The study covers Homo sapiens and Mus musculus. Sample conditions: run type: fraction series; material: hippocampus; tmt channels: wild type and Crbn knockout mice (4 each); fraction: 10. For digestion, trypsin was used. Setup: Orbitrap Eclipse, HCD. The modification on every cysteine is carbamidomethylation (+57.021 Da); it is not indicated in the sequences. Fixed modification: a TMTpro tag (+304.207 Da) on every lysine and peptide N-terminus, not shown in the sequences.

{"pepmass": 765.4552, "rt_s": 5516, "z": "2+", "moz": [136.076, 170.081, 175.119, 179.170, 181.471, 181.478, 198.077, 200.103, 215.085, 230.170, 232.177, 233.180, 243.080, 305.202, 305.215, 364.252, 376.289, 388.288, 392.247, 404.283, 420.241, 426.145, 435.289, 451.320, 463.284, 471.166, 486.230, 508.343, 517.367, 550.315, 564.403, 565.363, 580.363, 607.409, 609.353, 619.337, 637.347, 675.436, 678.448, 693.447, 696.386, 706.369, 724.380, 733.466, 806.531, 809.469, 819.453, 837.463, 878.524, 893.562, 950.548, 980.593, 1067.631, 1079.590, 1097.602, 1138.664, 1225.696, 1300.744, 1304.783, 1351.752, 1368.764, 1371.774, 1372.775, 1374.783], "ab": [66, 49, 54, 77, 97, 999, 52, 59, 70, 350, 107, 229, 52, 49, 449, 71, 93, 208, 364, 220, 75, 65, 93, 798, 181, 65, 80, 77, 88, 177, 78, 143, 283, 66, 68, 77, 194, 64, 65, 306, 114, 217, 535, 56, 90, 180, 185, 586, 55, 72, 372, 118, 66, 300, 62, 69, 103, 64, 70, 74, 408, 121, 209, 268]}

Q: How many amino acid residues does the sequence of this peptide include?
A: It contains 9 residues.

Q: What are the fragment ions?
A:
451.320	y1
837.463	b6
724.380	b5
305.215	cleaved tag
950.548	b7
392.247	b1
693.447	y3
1079.590	b8
580.363	y2
706.369	b5-H2O
637.347	b4
819.453	b6-H2O
463.284	b2
809.469	a6
550.315	b3
980.593	y6
696.386	a5
435.289	a2
806.531	y4
619.337	b4-H2O
893.562	y5
364.252	a1
1138.664	y8
609.353	a4
1067.631	y7
675.436	y3-H2O

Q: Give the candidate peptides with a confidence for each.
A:
- SASSSLLEK (99%)

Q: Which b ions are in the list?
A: b1, b2, b3, b4, b5, b6, b7 and b8.

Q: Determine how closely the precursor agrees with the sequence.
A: m/z calculated: 765.4552. Resulting error: +0.1 ppm.

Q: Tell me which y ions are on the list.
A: y1, y2, y3, y4, y5, y6, y7 and y8.

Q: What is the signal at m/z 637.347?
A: Assignment for m/z 637.347: b4, i.e. the first 4 residues (SASS), charge 1+.